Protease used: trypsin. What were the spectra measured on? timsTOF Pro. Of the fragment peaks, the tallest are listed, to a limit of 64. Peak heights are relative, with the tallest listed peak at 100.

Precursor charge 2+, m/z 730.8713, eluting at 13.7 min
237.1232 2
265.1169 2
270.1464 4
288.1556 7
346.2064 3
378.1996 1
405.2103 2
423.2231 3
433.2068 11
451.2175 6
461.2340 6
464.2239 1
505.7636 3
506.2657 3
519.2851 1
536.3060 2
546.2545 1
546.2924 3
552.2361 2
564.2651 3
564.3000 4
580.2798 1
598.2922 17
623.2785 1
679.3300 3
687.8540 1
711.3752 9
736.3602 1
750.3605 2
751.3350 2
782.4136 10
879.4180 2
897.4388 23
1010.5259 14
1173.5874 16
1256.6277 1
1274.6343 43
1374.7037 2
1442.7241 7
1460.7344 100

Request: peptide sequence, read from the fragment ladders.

With a charge of 2+, the precursor at m/z 730.8713 amounts to 1459.728 Da as a neutral molecule.

y ions read from the C-terminal end; the starting point is water plus a proton (19.018):
y(n) 346.2064: +327.1886 = an unresolved gap
y(n) 461.2340: +115.0276 = D
y(n) 598.2922: +137.0582 = H
y(n) 711.3752: +113.0830 = L/I
y(n) 782.4136: +71.0384 = A
y(n) 897.4388: +115.0252 = D
y(n) 1010.5259: +113.0871 = L/I
y(n) 1173.5874: +163.0615 = Y
y(n) 1274.6343: +101.0469 = T
How far from the last y ion to MH+? 186.10 = a gap (could be S + V, in either order)

b series from the N-terminal end, starting value H+ (1.007):
b(n) 288.1556: +287.1483 = a gap (could be M + R, in either order)
b(n) 451.2175: +163.0619 = Y
b(n) 564.3000: +113.0825 = L/I
b(n) 679.3300: +115.0300 = D
b(n) 750.3605: +71.0305 = A

From these steps alone: [gap 186.10]TYLDALHD[gap 327.1886]. Mass does not tell L from I, so L stands for either.

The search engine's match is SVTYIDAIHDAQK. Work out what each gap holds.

186.10 = SV (calculated 186.100)
327.1886 = AQK (calculated 327.191)
The peptide's calculated mass is 1459.731 Da.

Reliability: 0.99
Fragment assignments: 346.2064 [y_3], 461.2340 [y_4], 598.2922 [y_5], 711.3752 [y_6], 782.4136 [y_7], 897.4388 [y_8], 1010.5259 [y_9], 505.7636 [y_9++], 1173.5874 [y_10], 1274.6343 [y_11], 288.1556 [b_3], 451.2175 [b_4], 564.3000 [b_5], 679.3300 [b_6], 750.3605 [b_7], 580.2798 [y_5-H2O], 1256.6277 [y_11-H2O], 270.1464 [b_3-H2O], 433.2068 [b_4-H2O], 546.2924 [b_5-H2O], 423.2231 [a_4], 536.3060 [a_5], 1460.7344 [p], 237.1232 [int TY-CO], 265.1169 [int TY], 378.1996 [int TYI], 506.2657 [y_9++ M+1]